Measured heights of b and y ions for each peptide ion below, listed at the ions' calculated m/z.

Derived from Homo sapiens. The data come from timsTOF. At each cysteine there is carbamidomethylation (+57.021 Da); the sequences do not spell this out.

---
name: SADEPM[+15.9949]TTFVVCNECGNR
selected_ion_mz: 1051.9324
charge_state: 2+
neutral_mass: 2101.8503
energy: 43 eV
masses: [403.146, 647.234, 748.282, 749.299, 849.329, 909.330, 996.398, 1008.399, 1095.466, 1107.467, 1194.535, 1354.565, 1355.583, 1597.651]
heights: [386, 495, 742, 297, 435, 435, 307, 514, 999, 346, 257, 287, 732, 613]
ion: ["b4", "b6", "b7", "y6", "b8", "y7", "b9", "y8", "b10", "y9", "b11", "b12", "y11", "b14"]

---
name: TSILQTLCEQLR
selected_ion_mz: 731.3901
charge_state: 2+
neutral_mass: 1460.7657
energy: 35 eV
masses: [288.203, 302.171, 415.255, 416.262, 543.314, 545.304, 644.361, 705.335, 757.445, 818.419, 919.467, 1047.525, 1160.609, 1174.577, 1273.693]
heights: [181, 670, 463, 214, 300, 431, 456, 688, 362, 775, 999, 405, 210, 148, 188]
ion: ["y2", "b3", "b4", "y3", "b5", "y4", "b6", "y5", "b7", "y6", "y7", "y8", "y9", "b10", "y10"]

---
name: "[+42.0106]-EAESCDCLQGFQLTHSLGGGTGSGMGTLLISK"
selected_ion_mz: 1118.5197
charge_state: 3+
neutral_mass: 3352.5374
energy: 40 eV
masses: [372.140, 459.172, 573.397, 582.818, 611.329, 619.203, 668.350, 731.466, 734.230, 836.938, 862.507, 894.260, 919.528, 944.004, 1007.344, 1008.033, 1009.933, 1038.443, 1063.582, 1081.567, 1110.078, 1135.403, 1145.989, 1174.107, 1192.425, 1218.016, 1221.651, 1230.649, 1312.047, 1335.694, 1491.710, 1580.636]
heights: [418, 516, 258, 405, 524, 254, 270, 233, 250, 999, 143, 139, 295, 279, 287, 454, 639, 393, 446, 139, 323, 123, 635, 336, 111, 135, 254, 471, 369, 254, 532, 184]
ion: ["b3", "b4", "y5", "y12^2", "y13^2", "b5", "y15^2", "y7", "b6", "y18^2", "y8", "b7", "y9", "y20^2", "b8", "y21^2", "b17^2", "b18^2", "y11", "y22^2", "y23^2", "b9", "b21^2", "y24^2", "b10", "b23^2", "y13", "y25^2", "b25^2", "y15", "y29^2", "b13"]

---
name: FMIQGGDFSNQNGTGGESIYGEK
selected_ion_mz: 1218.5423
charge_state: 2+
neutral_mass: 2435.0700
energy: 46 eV
masses: [333.177, 520.259, 749.329, 825.399, 882.420, 896.397, 939.442, 1040.490, 1097.511, 1211.554, 1225.531, 1453.655]
heights: [602, 590, 433, 999, 674, 770, 493, 457, 951, 554, 602, 277]
ion: ["y3", "b4", "b7", "y7", "y8", "b8", "y9", "y10", "y11", "y12", "b11", "y14"]

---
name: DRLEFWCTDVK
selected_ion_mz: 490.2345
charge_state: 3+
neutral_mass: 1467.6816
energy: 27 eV
masses: [361.208, 385.219, 404.687, 462.256, 514.262, 622.286, 661.330, 808.366, 847.410, 955.434]
heights: [387, 476, 654, 559, 544, 570, 628, 999, 738, 450]
ion: ["y3", "b3", "y6^2", "y4", "b4", "y5", "b5", "y6", "b6", "y7"]

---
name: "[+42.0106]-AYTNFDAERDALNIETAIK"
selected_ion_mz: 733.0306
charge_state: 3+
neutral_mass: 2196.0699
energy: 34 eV
masses: [260.197, 277.118, 331.234, 378.166, 432.282, 492.209, 561.324, 622.354, 639.277, 674.408, 686.875, 722.394, 779.907, 788.451, 818.884, 825.341, 853.441, 901.535, 910.463, 960.987, 972.572, 1042.518, 1243.700]
heights: [196, 155, 200, 204, 208, 102, 161, 159, 157, 145, 259, 296, 294, 275, 218, 161, 291, 110, 316, 999, 241, 171, 137]
ion: ["y2", "b2", "y3", "b3", "y4", "b4", "y5", "y11^2", "b5", "y6", "y12^2", "y13^2", "y14^2", "y7", "b14^2", "b7", "y15^2", "y8", "y16^2", "y17^2", "y9", "y18^2", "y11"]

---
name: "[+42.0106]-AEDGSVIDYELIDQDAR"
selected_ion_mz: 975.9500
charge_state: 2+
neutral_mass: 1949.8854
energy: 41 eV
masses: [358.124, 361.183, 415.146, 489.242, 502.178, 601.246, 604.269, 714.330, 717.353, 829.357, 830.437, 959.479, 992.421, 1121.463, 1122.543, 1234.547, 1237.570, 1347.631, 1350.654, 1449.722, 1462.658, 1536.754]
heights: [261, 768, 642, 547, 592, 547, 999, 477, 407, 166, 768, 627, 367, 442, 236, 261, 642, 321, 683, 291, 206, 161]
ion: ["b3", "y3", "b4", "y4", "b5", "b6", "y5", "b7", "y6", "b8", "y7", "y8", "b9", "b10", "y9", "b11", "y10", "b12", "y11", "y12", "b13", "y13"]

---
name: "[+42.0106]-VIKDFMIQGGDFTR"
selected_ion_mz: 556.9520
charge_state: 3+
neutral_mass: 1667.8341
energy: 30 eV
masses: [276.167, 390.685, 423.235, 509.276, 538.262, 595.283, 645.361, 652.305, 697.345, 776.401, 780.363, 889.485, 893.448]
heights: [314, 999, 196, 859, 309, 432, 208, 909, 258, 600, 483, 505, 404]
ion: ["y2", "y7^2", "y3", "b8^2", "y4", "y5", "b5", "y6", "b12^2", "b6", "y7", "b7", "y8"]

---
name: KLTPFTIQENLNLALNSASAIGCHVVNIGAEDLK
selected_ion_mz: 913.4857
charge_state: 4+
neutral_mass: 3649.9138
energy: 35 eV
masses: [343.234, 465.276, 529.798, 586.819, 587.355, 632.325, 643.361, 688.403, 700.383, 756.925, 792.443, 798.414, 801.487, 841.930, 848.985, 859.452, 906.007, 920.965, 929.545, 977.986, 1034.528, 1058.588, 1070.047, 1120.618, 1126.589, 1183.610, 1297.673]
heights: [333, 430, 723, 812, 544, 528, 593, 406, 901, 487, 772, 877, 585, 699, 625, 455, 690, 528, 300, 999, 983, 252, 503, 999, 512, 219, 593]
ion: ["b3", "b8^2", "b9^2", "b10^2", "b5", "y6", "b11^2", "b6", "b12^2", "b13^2", "b14^2", "y15^2", "b7", "y16^2", "b15^2", "y8", "b16^2", "y18^2", "b8", "y19^2", "y20^2", "b9", "y21^2", "b21^2", "y22^2", "y23^2", "b24^2"]

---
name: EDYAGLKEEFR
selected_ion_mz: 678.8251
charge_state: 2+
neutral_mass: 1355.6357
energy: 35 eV
masses: [245.077, 322.187, 408.140, 451.230, 479.177, 536.199, 580.273, 649.283, 708.367, 777.378, 821.452, 878.473, 906.420, 949.510, 1035.463, 1112.573, 1227.600]
heights: [999, 422, 330, 344, 275, 358, 298, 522, 321, 330, 188, 527, 257, 261, 628, 151, 211]
ion: ["b2", "y2", "b3", "y3", "b4", "b5", "y4", "b6", "y5", "b7", "y6", "y7", "b8", "y8", "b9", "y9", "y10"]